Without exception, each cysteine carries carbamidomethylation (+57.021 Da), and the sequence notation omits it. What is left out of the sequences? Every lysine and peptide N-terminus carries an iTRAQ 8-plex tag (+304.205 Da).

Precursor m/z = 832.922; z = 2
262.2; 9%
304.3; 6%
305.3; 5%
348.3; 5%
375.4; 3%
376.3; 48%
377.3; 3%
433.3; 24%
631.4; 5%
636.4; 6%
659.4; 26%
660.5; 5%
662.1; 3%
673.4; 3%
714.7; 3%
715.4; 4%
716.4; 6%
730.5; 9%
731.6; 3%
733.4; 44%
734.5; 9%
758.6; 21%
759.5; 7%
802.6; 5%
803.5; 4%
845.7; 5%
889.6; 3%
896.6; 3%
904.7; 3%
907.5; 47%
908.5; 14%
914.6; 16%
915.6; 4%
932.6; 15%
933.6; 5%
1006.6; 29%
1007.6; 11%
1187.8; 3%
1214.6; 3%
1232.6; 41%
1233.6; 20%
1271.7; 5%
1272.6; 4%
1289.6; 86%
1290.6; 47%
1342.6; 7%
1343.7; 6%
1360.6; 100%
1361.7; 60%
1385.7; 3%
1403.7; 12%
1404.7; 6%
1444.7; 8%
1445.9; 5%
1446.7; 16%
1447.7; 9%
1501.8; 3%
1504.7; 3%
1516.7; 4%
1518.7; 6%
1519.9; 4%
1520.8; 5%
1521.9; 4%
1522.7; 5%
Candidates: {"AGPEVSSPGTSESR": "high, 99%"}
Mods: only the fixed ones
Backbone bonds with an ion: 9 of 13
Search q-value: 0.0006
Marked peaks: {"y2": 262.2, "y6": 636.4, "y7": 733.4, "y9": 907.5, "y10": 1006.6, "y12": 1232.6, "y13": 1289.6, "b1": 376.3, "b2": 433.3, "b4": 659.4, "b5": 758.6, "b6": 845.7, "b7": 932.6, "b10": 1187.8, "b12": 1403.7, "y7-H2O": 715.4, "y7-NH3": 716.4, "y8-H2O": 802.6, "y9-H2O": 889.6, "y12-H2O": 1214.6, "y13-H2O": 1271.7, "b7-H2O": 914.6, "b12-H2O": 1385.7, "a1": 348.3, "a4": 631.4, "a5": 730.5, "a7": 904.7, "b1 13C": 377.3, "b4 13C": 660.5, "y7 13C": 734.5, "b5 13C": 759.5, "y9 13C": 908.5, "b7-H2O 13C": 915.6, "b7 13C": 933.6, "y10 13C": 1007.6, "y12 13C": 1233.6, "y13 13C": 1290.6, "b12 13C": 1404.7}

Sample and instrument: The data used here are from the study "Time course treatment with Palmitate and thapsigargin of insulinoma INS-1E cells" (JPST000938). Sample organism: Rattus rattus. Sample conditions: material: INS-1E insulinoma cells; strain: INS-1E. Cleavage enzyme: trypsin. Note that the data were acquired on LTQ Orbitrap Velos with CID fragmentation. Low-resolution MS/MS; allow 0.5 m/z on fragment masses.